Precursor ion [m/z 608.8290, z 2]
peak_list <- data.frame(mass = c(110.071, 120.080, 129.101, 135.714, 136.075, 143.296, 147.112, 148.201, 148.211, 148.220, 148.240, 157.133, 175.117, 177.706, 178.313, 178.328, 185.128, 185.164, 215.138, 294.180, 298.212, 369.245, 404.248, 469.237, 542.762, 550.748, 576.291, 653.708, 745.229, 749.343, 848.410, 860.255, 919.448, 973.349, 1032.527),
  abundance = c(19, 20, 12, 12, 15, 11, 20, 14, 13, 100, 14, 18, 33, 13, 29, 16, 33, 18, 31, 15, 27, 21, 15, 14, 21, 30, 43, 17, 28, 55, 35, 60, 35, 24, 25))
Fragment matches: 147.11 = y1 +K; 749.34 = y7; 848.41 = y8 +V; 919.45 = y9 +A; 1032.53 = y10 +L; 185.13 = b2 +AL; 298.21 = b3 +L; 369.25 = b4 +A; 129.10 = y1-H2O; 157.13 = a2
Matches:
#1 ALLAVSGQDSQK - 0.90
Formula: C51H89N15O19
Matched intensity: 31%
Bond coverage: 5 of 11
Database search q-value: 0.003
Measured neutral mass: 1215.643 Da
Order taken from the database: A1-L2, S6-Q11

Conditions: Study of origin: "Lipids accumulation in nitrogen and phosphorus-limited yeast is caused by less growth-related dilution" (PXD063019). Species listed for the study: Yarrowia lipolytica and Rhodotorula toruloides. Peptides were generated by digestion with trypsin. Fragmentation was carried out by HCD.